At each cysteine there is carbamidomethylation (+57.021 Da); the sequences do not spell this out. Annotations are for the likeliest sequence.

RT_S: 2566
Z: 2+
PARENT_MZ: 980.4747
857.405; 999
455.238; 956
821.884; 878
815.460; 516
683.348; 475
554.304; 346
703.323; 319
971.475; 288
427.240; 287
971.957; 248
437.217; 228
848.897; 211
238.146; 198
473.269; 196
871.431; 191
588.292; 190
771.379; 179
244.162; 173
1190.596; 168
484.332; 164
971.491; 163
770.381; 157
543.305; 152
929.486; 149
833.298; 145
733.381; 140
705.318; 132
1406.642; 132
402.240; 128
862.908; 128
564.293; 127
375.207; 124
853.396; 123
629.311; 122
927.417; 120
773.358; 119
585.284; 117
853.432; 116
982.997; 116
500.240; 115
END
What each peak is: 244.162 is y2 | 402.240 is y4 | 427.240 is a4 | 455.238 is b4 | 473.269 is y5 | 554.304 is b5 | 588.292 is y6 | 629.311 is b11^2 | 683.348 is b6 | 703.323 is y7 | 770.381 is b7 | 821.884 is y15^2 | 848.897 is y16-NH3^2 | 857.405 is y16^2 | 871.431 is b8 | 929.486 is y9 | 971.475 is p-H2O^2 | 971.957 is p-NH3^2 | 1406.642 is y13
Candidate sequences:
#1 FVAHVESTCLLDDAGTPK (99%)
Modified residues: only the fixed ones | Error: -3.0 ppm | Share of listed intensity explained: 66% | Backbone bonds with an ion: 13 of 17 | Measured neutral mass: 1958.935 Da

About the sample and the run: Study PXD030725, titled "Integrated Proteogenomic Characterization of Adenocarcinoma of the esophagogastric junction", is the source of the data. organism=Homo sapiens. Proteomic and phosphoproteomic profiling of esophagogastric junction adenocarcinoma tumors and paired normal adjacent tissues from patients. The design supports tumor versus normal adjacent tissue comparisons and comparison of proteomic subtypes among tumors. Experimental condition: material: esophagogastric junction tissue. The digesting enzyme was trypsin. The data come from autoflex.